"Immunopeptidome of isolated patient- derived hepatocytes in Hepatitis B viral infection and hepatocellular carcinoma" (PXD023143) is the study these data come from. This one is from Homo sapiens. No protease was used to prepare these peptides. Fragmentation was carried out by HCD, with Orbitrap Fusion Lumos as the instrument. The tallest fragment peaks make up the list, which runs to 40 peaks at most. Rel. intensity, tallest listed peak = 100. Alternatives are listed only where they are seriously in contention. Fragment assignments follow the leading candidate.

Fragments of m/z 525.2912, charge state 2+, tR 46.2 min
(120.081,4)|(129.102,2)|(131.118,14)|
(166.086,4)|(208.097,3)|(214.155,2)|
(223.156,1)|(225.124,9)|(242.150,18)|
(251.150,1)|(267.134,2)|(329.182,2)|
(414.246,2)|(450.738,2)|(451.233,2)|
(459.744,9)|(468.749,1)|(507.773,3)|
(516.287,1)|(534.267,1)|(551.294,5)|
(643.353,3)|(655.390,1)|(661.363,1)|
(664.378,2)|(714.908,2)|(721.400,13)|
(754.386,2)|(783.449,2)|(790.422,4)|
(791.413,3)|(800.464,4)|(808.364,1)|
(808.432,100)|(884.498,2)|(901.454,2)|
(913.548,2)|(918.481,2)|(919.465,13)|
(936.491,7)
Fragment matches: [(120.081, "immonium F"), (166.086, "y1"), (214.155, "a2"), (225.124, "b2-NH3"), (242.150, "b2"), (267.134, "y2"), (329.182, "b3"), (414.246, "internal-SGIR"), (459.744, "y8-H2O(2+)"), (468.749, "y8(2+)"), (516.287, "parent-H2O(2+)"), (534.267, "y4-NH3"), (551.294, "y4"), (655.390, "b6"), (664.378, "y5"), (721.400, "y6"), (783.449, "b7"), (790.422, "y7-H2O"), (791.413, "y7-NH3"), (808.432, "y7"), (884.498, "b8"), (918.481, "y8-H2O"), (919.465, "y8-NH3"), (936.491, "y8")]
Candidates, best first:
1) LQSGIRQTF - secure, 99%
Chemical formula: C46H76N14O14
Theoretical neutral mass: 1048.5665 Da
Intensity explained: 83%
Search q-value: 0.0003
Protein's organism: Homo sapiens
Order not fixed by the main ion series: none